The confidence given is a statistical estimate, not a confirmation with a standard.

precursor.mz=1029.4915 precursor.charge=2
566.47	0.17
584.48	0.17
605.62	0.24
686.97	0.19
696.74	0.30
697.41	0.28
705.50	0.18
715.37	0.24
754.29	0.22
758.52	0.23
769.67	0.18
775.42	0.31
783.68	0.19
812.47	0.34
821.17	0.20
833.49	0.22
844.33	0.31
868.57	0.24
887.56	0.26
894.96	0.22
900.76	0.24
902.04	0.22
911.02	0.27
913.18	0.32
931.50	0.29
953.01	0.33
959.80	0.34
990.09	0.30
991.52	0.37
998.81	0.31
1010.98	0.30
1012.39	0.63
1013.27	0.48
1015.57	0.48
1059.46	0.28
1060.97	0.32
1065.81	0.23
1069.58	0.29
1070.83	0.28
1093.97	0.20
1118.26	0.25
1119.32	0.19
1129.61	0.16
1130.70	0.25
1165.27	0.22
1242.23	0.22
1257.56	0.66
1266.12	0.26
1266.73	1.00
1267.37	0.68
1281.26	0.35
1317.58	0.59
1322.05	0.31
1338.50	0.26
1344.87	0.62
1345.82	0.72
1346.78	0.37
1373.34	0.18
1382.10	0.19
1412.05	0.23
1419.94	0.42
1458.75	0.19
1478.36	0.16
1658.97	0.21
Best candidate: ELETQISELQEDLESER(+10) 70%
Matched peaks:
  584.48 b5-NH3+
  697.41 b6-NH3+
  758.52 y6+
  844.33 y14++
  887.56 y7+
  1015.57 y8+
  1257.56 y10+
  1344.87 y11+

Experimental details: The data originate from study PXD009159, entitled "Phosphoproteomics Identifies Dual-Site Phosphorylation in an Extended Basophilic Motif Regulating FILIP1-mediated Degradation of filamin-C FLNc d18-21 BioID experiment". Biological source: Mus musculus. Recorded for this sample: strain: C2; material: myotubes; treatment: electrical pulse stimulation 4 h; time: differentiation day 4; extract: streptavidin pull-down of biotinylated proteins; mixed conditions: BirA* control, BirA*-FLNc d18-21 with biotin, BirA*-FLNc d18-21 without biotin. Digested with trypsin. The instrument was LTQ Orbitrap Elite. Fragment masses are of low resolution, good to about 0.5 m/z.